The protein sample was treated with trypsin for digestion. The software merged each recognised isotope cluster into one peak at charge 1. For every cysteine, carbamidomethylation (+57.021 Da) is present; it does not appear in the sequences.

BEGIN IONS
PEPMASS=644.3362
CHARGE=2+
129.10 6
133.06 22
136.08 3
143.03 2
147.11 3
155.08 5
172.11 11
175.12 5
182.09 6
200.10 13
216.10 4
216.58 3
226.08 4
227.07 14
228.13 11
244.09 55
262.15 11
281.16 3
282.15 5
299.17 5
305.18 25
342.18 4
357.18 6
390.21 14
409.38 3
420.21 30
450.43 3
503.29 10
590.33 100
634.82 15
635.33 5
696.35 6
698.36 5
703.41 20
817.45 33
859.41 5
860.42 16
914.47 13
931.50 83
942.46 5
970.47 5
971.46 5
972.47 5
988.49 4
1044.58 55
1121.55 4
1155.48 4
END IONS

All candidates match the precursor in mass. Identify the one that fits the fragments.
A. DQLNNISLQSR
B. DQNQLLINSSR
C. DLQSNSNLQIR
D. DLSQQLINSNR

The answer is A.

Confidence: secure, 99%
Fragment ions: 175.12 y1+, 216.10 a2+, 226.08 b2-H2O+, 227.07 b2-NH3+, 228.13 int(LN), 244.09 b2+, 262.15 y2+, 357.18 b3+, 390.21 y3+, 503.29 y4+, 590.33 y5+, 635.33 precursor-H2O++, 698.36 b6+, 703.41 y6+, 817.45 y7+, 914.47 y8-NH3+, 931.50 y8+, 1044.58 y9+